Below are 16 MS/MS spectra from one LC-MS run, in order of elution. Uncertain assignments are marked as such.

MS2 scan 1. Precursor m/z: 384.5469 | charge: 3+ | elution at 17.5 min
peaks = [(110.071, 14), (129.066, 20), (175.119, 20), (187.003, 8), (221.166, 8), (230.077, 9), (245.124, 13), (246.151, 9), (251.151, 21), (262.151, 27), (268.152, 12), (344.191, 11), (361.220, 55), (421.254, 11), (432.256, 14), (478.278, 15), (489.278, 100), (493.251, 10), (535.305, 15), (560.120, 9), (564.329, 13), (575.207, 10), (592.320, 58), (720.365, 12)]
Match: HLVAGGGAGAVSR
Est. probability: 99%
Chemical formula: C48H82N18O15 | Share of listed intensity explained: 82% | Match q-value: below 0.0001
Fragment assignments:
- 489.278: y5
- 592.320: b7
- 361.220: y3
- 262.151: y2
- 251.151: b2
- 175.119: y1
- 129.066: AG internal
- 478.278: b5
- 110.071: immonium H
- 432.256: y4
- 564.329: a7
- 245.124: y2-NH3
- 268.152: b6++
- 344.191: y3-NH3
- 421.254: b4

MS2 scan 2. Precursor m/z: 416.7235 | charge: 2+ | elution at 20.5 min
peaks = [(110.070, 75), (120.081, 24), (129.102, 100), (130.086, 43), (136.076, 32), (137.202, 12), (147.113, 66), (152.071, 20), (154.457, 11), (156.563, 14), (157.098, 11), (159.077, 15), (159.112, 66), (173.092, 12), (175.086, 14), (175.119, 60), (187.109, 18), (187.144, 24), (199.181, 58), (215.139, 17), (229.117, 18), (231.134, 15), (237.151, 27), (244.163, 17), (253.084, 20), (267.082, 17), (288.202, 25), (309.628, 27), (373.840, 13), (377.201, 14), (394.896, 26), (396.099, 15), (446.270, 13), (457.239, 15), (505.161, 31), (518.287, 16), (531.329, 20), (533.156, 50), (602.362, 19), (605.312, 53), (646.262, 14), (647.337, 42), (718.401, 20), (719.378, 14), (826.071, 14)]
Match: none found

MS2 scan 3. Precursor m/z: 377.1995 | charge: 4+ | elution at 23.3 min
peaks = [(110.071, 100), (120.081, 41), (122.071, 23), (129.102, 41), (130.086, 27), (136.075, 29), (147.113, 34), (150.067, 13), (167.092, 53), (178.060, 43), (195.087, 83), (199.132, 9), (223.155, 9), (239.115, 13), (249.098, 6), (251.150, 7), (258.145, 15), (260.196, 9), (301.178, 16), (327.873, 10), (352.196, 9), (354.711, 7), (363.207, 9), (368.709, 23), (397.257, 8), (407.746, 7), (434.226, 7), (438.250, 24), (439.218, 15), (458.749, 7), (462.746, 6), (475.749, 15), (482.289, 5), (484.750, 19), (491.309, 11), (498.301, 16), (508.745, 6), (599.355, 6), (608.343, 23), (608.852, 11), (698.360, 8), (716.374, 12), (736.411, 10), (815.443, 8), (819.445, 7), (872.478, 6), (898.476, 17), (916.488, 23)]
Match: LRTVEHMTVYEK
Est. probability: 99%
Chemical formula: C66H108N18O20S | Share of listed intensity explained: 38% | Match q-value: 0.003 | Organism: Mus musculus
Fragment assignments:
- 110.071: immonium H
- 129.102: y1-H2O
- 147.113: y1
- 136.075: immonium Y
- 130.086: y1-NH3
- 368.709: b6++
- 484.750: b8++
- 475.749: b8-H2O++
- 439.218: y3
- 258.145: y2-H2O
- 736.411: b6
- 434.226: b7++
- 599.355: b5

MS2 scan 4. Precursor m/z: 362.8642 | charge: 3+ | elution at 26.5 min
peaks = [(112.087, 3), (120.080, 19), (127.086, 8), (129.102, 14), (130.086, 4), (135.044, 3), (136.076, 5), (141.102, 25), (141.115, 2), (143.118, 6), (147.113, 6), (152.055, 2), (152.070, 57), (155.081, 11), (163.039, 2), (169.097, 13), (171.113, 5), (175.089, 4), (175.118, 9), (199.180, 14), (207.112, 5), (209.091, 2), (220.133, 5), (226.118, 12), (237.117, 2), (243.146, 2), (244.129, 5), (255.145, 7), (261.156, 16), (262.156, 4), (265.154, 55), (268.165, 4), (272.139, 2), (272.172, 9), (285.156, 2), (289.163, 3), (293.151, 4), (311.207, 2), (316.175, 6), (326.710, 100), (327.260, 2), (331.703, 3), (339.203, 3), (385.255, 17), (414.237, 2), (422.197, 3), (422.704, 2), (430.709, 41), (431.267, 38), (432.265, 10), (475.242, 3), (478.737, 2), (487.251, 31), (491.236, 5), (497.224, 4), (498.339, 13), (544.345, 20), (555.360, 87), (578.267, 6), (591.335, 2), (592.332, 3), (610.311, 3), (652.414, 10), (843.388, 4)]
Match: LLGGDRWNR
Est. probability: 95%
Chemical formula: C47H75N17O13 | Share of listed intensity explained: 16% | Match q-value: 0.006 | Organism: Mus musculus
Fragment assignments:
- 430.709: y7++
- 487.251: y8++
- 199.180: a2
- 175.118: y1
- 316.175: y4++
- 843.388: y7-NH3
- 475.242: y3
- 112.087: immonium R-NH3
- 422.197: y7-NH3++
- 289.163: y2
- 272.139: y2-NH3
- 478.737: y8-NH3++

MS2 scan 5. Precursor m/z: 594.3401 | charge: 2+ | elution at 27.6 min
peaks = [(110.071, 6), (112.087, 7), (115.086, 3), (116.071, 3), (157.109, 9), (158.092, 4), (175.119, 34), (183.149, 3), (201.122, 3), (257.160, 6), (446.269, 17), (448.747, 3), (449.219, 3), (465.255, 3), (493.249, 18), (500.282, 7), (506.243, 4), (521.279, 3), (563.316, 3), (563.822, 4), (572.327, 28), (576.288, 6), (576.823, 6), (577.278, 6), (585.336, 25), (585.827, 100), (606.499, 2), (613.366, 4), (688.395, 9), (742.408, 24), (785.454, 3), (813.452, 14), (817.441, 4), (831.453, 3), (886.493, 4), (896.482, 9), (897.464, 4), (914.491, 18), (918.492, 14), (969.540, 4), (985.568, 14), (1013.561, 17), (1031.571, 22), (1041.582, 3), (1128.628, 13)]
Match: RLTELEATVR
Est. probability: 95%
Could also be: RLTELETAVR, 5%
Chemical formula: C50H90N16O17 | Share of listed intensity explained: 75% | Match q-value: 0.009 | Organism: Mus musculus
Fragment assignments (top candidate):
- 585.827: precursor-NH3++
- 175.119: y1
- 585.336: precursor-H2O++
- 742.408: b6
- 1031.571: y9
- 914.491: b8
- 1013.561: b9
- 446.269: y4
- 918.492: y8
- 985.568: a9
- 813.452: b7
- 688.395: y6
- 896.482: b8-H2O
- 157.109: y1-H2O
- 112.087: immonium R-NH3
- 500.282: b4
- 257.160: y2-NH3
- 613.366: b5
- 897.464: b8-NH3
- 158.092: y1-NH3
- 817.441: y7
- 886.493: a8
- 448.747: b8-H2O++
- 201.122: TV internal
- 785.454: a7

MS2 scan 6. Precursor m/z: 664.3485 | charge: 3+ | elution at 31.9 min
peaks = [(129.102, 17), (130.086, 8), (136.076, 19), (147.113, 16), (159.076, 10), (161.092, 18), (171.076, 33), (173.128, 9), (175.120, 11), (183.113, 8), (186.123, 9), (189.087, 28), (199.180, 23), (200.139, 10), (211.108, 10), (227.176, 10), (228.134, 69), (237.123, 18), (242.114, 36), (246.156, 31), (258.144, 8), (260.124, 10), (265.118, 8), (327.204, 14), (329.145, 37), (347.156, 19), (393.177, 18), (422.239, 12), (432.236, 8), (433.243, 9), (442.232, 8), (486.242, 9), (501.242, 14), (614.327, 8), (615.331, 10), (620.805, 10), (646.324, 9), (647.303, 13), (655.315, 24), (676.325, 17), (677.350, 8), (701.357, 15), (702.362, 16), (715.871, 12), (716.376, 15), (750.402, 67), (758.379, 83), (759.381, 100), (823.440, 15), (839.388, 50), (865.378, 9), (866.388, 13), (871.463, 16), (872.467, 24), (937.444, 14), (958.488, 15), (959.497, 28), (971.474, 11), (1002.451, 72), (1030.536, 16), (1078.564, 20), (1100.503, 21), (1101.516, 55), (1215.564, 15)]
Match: TYQVPPVQPASPGSHNALK
Est. probability: 80%
Could also be: something unlisted, 20%
Fragment assignments:
- 750.402: y15++
- 1078.564: y11
- 136.076: immonium Y
- 237.123: a2
- 393.177: b3
- 129.102: y1-H2O
- 147.113: y1
- 823.440: y8
- 265.118: b2
- 130.086: y1-NH3
Looks chimeric with: INVYYNEATGGK [z=2] - b2 228.134, b3 327.204, y5 433.243, y7 676.325, y8 839.388, y9 1002.451, y10 1101.516, y11 1215.564

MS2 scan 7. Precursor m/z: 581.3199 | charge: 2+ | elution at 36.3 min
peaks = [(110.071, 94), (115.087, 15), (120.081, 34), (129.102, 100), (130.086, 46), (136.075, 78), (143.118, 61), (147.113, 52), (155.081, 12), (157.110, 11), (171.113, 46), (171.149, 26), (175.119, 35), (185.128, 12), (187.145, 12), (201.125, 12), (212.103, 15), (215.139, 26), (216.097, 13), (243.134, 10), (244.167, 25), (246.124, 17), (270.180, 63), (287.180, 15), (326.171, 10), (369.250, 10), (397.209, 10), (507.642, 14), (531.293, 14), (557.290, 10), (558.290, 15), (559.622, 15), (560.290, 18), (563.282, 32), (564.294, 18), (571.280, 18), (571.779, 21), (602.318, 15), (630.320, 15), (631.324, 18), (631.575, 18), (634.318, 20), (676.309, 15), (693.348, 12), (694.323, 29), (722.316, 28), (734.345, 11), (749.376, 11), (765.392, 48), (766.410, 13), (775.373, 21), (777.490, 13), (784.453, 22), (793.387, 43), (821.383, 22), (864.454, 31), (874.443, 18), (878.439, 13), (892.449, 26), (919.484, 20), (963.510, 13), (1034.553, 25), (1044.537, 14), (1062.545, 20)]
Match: not identified

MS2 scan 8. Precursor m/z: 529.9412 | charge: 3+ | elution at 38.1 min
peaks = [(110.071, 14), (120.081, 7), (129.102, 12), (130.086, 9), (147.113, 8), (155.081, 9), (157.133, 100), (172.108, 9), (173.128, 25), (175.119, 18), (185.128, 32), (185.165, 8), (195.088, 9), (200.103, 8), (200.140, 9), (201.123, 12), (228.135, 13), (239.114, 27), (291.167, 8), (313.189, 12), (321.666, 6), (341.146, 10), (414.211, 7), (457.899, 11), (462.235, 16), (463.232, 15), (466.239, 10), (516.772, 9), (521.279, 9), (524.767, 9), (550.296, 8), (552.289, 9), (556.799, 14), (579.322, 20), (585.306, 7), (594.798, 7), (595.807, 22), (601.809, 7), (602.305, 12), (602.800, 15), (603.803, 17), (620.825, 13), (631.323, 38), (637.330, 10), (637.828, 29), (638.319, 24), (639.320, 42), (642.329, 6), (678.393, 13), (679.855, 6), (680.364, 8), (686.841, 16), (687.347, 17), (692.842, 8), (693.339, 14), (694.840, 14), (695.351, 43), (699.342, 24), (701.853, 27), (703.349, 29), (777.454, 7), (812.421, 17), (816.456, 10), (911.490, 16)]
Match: none found

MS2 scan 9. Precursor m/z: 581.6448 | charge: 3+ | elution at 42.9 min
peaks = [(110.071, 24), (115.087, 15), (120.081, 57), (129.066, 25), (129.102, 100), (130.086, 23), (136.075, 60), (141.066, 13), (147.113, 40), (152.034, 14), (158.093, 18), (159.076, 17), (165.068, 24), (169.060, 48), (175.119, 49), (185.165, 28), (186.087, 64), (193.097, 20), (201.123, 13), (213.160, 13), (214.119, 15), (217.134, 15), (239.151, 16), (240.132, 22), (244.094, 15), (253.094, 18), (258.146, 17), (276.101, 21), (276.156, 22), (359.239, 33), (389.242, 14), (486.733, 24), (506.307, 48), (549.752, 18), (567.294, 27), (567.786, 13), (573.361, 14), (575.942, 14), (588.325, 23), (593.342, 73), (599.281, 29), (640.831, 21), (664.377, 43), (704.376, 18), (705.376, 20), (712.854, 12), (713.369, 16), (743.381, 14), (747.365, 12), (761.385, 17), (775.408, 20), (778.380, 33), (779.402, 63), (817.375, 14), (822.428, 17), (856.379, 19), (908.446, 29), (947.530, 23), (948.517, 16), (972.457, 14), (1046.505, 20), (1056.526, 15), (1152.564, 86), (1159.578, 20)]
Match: VNELKLDDNEALIEK
Est. probability: 99%
Chemical formula: C75H127N19O28 | Share of listed intensity explained: 23% | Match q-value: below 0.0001
Fragment assignments:
- 129.102: y1-H2O
- 1152.564: b10-H2O
- 147.113: y1
- 130.086: y1-NH3
- 276.156: y2
- 1159.578: y10
- 1046.505: y9
- 258.146: y2-H2O
- 822.428: y14++
- 214.119: b2
- 573.361: y5
- 389.242: y3
Looks chimeric with: GQM[+15.9949]QKPFEDASFALR [z=3] - y1 175.119, b2 186.087, y3 359.239, y4 506.307, y5 593.342, y6 664.377, y7 779.402, y8 908.446

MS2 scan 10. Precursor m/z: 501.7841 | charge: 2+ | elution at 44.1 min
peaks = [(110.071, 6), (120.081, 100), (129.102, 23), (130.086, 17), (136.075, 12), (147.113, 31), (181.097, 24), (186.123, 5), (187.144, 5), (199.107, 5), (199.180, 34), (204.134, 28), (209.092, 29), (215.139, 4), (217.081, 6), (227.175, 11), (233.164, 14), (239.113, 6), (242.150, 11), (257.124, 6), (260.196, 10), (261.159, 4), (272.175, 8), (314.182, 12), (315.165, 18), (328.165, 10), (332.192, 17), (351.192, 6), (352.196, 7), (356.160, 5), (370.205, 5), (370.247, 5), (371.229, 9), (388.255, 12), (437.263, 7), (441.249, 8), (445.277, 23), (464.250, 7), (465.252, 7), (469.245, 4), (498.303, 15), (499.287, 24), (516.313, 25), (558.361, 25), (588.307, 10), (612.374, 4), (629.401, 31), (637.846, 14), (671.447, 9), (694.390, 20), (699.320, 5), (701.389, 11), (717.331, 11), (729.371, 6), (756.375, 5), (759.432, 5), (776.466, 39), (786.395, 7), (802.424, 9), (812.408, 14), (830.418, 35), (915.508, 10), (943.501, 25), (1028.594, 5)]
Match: EPFLQQLK
Est. probability: 99%
Chemical formula: C47H75N11O13 | Share of listed intensity explained: 42% | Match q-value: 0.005
Fragment assignments:
- 120.081: immonium F
- 776.466: y6
- 147.113: y1
- 629.401: y5
- 209.092: b2-H2O
- 516.313: y4
- 499.287: y4-NH3
- 129.102: y1-H2O
- 130.086: y1-NH3
- 388.255: y3
- 260.196: y2
- 371.229: y3-NH3
- 437.263: y7++
- 759.432: y6-NH3
- 370.247: y3-H2O
- 370.205: LQQ internal
- 356.160: b3-H2O
- 199.107: a2
- 469.245: b4-H2O
- 612.374: y5-NH3
Looks chimeric with: ILDRC[+57.0215]ATILLQGK [z=3] - y2 204.134, b2 227.175, y3 332.192, y4 445.277, b4 498.303, y5 558.361, y6 671.447, b6 729.371, b7 830.418, b8 943.501

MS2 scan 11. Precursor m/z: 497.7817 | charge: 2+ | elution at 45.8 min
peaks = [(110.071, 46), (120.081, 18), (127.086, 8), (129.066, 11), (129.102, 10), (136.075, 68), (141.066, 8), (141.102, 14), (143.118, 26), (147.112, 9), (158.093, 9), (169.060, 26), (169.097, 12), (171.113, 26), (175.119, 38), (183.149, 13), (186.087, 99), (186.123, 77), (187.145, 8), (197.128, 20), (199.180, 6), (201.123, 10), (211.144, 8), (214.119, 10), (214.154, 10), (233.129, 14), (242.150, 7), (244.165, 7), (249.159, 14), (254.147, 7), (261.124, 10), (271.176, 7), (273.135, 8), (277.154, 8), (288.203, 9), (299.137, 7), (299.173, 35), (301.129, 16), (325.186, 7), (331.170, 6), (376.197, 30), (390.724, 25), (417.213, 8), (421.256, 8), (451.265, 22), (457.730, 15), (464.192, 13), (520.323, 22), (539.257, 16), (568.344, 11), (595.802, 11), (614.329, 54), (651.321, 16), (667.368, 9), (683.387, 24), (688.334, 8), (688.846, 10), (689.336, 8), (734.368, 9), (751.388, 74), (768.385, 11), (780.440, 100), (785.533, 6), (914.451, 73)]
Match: not identified
A peptide near this m/z would explain some peaks: IGQLYYHYYLR [z=3] - b2 171.113, y1 175.119, y2 288.203, b3 299.173, y3 451.265, y4 614.329, y5 751.388, y6 914.451

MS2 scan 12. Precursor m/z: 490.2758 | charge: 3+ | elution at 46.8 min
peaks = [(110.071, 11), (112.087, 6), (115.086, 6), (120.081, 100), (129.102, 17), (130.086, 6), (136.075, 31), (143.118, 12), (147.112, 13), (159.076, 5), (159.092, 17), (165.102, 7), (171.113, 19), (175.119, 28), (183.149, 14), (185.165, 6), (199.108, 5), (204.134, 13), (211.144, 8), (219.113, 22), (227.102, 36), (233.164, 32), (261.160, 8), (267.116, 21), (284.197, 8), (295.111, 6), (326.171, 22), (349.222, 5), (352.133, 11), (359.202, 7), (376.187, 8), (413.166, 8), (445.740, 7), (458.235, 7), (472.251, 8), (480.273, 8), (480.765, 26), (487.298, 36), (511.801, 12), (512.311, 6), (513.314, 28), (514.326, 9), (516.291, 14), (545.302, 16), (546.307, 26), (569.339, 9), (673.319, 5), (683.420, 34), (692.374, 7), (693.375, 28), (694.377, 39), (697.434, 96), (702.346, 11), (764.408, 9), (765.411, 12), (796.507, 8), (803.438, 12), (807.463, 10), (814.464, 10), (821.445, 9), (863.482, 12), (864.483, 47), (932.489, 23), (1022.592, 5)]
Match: LFDAPEVPLPSRK
Est. probability: 99%
Chemical formula: C68H109N17O19 | Share of listed intensity explained: 35% | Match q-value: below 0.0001 | Organism: Mus musculus
Fragment assignments:
- 120.081: immonium F
- 697.434: y6
- 487.298: y4
- 233.164: a2
- 326.171: PEV internal
- 129.102: y1-H2O
- 147.112: y1
- 511.801: y9++
- 796.507: y7
- 261.160: b2
- 376.187: b3
- 413.166: DAPE internal
- 112.087: immonium R-NH3
- 130.086: y1-NH3
- 349.222: y6++
- 673.319: b6
- 1022.592: y9

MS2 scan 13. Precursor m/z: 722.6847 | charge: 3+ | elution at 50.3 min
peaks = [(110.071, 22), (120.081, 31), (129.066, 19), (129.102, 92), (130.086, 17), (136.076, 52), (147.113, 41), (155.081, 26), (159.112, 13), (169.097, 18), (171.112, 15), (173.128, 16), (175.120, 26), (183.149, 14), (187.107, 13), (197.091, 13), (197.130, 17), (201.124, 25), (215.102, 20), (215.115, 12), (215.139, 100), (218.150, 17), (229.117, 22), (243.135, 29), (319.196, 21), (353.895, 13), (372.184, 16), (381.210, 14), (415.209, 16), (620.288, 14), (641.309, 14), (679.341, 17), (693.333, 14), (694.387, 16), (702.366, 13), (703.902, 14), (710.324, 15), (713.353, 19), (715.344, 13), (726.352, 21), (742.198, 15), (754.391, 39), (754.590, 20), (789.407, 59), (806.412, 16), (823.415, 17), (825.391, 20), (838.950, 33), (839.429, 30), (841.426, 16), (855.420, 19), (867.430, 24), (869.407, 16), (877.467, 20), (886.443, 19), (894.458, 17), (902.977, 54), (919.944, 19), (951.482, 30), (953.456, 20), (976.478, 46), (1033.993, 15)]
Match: VDLENRC[+57.0215]QSLQEELAFSK
Est. probability: 99%
Chemical formula: C91H148N26O33S | Share of listed intensity explained: 28% | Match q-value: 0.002 | Organism: Mus musculus
Fragment assignments:
- 129.102: y1-H2O
- 976.478: y16++
- 147.113: y1
- 120.081: immonium F
- 951.482: y8
- 215.102: b2
- 919.944: y15++
- 855.420: y14++
- 130.086: y1-NH3
- 823.415: y7
- 869.407: b7-H2O
- 694.387: y6
- 1033.993: y17++
- 381.210: y3
- 197.091: b2-H2O
- 187.107: a2

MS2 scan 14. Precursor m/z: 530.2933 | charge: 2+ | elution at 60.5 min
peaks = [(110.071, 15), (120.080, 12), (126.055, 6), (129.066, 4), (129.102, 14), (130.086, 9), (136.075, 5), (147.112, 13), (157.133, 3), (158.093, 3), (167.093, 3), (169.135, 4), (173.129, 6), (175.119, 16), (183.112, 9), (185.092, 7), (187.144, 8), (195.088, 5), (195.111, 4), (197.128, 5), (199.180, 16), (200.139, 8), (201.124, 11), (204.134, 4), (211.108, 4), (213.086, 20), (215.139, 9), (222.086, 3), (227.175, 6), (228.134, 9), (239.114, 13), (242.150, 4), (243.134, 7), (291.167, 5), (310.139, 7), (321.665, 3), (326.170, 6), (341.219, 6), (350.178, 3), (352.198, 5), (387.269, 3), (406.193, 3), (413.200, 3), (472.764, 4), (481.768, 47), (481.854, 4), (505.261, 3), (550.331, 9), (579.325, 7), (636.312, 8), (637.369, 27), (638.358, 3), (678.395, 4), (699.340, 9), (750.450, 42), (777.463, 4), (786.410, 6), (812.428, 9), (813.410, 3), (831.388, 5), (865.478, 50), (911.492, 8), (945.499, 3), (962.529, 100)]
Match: unknown

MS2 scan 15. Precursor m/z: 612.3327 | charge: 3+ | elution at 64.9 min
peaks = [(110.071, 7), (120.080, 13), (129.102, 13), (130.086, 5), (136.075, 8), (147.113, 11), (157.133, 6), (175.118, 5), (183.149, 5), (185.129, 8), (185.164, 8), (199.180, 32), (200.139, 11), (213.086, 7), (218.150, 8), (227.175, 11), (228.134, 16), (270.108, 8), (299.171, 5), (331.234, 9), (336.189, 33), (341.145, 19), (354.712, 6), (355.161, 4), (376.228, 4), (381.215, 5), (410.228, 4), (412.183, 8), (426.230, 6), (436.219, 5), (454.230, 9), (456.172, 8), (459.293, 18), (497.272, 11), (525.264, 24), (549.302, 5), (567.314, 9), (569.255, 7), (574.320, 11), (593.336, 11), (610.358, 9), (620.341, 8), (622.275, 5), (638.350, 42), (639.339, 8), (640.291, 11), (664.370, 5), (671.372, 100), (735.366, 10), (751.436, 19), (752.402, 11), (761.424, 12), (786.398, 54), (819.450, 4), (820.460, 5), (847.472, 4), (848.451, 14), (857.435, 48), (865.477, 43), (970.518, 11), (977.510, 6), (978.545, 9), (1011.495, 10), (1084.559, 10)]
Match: LLGPDAAINLADPDGALAK
Est. probability: 99%
Chemical formula: C81H135N21O27 | Share of listed intensity explained: 75% | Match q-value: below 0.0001 | Organism: Mus musculus
Fragment assignments:
- 671.372: y7
- 786.398: y8
- 857.435: y9
- 865.477: b9
- 638.350: b7
- 336.189: y7++
- 199.180: a2
- 525.264: PDGALA internal
- 341.145: GPDA internal
- 751.436: b8
- 459.293: y5
- 228.134: IN internal
- 848.451: b9-NH3
- 129.102: y1-H2O
- 574.320: y6
- 227.175: b2
- 147.113: y1
- 200.139: y2-H2O
- 970.518: y10
- 1084.559: y11
- 454.230: PDGAL internal
- 567.314: b6
- 610.358: a7
- 331.234: y3
- 218.150: y2
- 270.108: GPD internal
- 185.129: AI internal
- 620.341: b7-H2O
- 213.086: PD internal
- 157.133: AI-CO internal
- 130.086: y1-NH3
- 549.302: b6-H2O
- 299.171: AIN internal
- 847.472: b9-H2O
- 355.161: PDAA internal

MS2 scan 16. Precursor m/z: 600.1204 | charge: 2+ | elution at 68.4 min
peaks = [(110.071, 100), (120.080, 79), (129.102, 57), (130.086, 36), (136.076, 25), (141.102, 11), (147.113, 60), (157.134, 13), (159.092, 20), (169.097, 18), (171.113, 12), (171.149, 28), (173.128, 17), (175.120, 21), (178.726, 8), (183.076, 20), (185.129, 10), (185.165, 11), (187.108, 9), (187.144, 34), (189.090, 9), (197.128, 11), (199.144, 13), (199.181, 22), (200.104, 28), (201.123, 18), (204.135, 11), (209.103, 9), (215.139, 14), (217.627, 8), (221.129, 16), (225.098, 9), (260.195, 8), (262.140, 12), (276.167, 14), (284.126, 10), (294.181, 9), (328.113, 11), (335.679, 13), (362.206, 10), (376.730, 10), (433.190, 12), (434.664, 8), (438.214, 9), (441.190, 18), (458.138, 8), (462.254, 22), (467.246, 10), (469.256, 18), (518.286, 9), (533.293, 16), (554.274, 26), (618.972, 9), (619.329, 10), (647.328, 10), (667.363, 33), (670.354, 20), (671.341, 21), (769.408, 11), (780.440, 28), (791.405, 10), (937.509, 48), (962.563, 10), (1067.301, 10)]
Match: unknown

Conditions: Species in the dataset: Homo sapiens and Mus musculus. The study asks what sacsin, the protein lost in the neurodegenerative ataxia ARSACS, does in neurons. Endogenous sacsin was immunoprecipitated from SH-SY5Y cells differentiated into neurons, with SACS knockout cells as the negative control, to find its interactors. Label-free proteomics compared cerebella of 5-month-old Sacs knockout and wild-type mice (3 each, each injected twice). Experimental condition: strain: C57BL/6; material: cerebellum; genotype: wild type; extract: whole tissue lysate (8 M urea); method: Orbitrap Exploris 480. Peptides were generated by digestion with trypsin. The technique used to fragment the peptides was HCD.